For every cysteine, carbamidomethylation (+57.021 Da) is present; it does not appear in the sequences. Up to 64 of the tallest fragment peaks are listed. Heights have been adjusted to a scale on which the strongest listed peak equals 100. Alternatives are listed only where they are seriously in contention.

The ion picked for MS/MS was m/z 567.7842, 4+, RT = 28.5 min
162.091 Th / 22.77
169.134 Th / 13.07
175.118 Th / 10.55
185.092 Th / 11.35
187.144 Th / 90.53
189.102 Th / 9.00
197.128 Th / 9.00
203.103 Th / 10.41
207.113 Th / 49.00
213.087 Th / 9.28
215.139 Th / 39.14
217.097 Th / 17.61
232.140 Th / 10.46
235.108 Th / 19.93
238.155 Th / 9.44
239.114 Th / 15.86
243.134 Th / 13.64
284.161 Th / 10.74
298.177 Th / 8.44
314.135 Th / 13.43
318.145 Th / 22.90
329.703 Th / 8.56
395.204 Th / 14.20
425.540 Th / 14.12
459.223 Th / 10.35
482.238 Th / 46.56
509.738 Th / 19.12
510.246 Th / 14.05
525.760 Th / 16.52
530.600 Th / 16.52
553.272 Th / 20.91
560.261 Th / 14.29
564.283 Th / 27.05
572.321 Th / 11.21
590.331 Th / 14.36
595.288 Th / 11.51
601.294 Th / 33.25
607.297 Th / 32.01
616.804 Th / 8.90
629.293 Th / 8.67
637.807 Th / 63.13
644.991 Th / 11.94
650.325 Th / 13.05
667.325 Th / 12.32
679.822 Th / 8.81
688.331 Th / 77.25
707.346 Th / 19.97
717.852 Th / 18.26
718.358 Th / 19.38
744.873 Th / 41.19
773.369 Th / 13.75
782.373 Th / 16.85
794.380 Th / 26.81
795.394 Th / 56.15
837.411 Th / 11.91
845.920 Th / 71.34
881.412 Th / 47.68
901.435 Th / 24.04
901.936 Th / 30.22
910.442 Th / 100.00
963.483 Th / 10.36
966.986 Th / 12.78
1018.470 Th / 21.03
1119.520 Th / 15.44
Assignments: 175.12 -> y1; 963.48 -> y8; 525.76 -> y9(2+); 637.81 -> y11(2+); 425.54 -> y11(3+); 688.33 -> y12(2+); 459.22 -> y12(3+); 744.87 -> y13(2+); 795.39 -> y14(2+); 530.60 -> y14(3+); 845.92 -> y15(2+); 564.28 -> y15(3+); 910.44 -> y16(2+); 607.30 -> y16(3+); 966.99 -> y17(2+); 644.99 -> y17(3+); 235.11 -> b2; 718.36 -> y6-NH3; 629.29 -> y11-NH3(2+); 679.82 -> y12-NH3(2+); 837.41 -> y15-NH3(2+); 901.44 -> y16-H2O(2+); 901.94 -> y16-NH3(2+); 217.10 -> b2-H2O; 318.15 -> b3-H2O; 207.11 -> a2; 185.09 -> int SP; 187.14 -> int TI-CO; 197.13 -> int TI-H2O; 203.10 -> int TT; 215.14 -> int TI; 239.11 -> int TH; 243.13 -> int IE
Assignment: FSTIETTLTHSSPMSYGRPR (confidence 0.99)
PTMs: none
Molecular formula: C98H154N28O32S
Backbone bonds with an ion: 11 of 19
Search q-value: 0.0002
Protein's organism: Arabidopsis thaliana

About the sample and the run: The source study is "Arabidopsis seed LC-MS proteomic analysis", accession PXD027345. This one is from Arabidopsis thaliana. Experimental condition: strain: Columbia-0; material: germinating seeds; genotype: wild type; extract: total protein, chloroform/methanol precipitation, tryptic digest. The sample was digested using trypsin. The peptide ions were fragmented by HCD; the mass spectrometer was Q Exactive HF.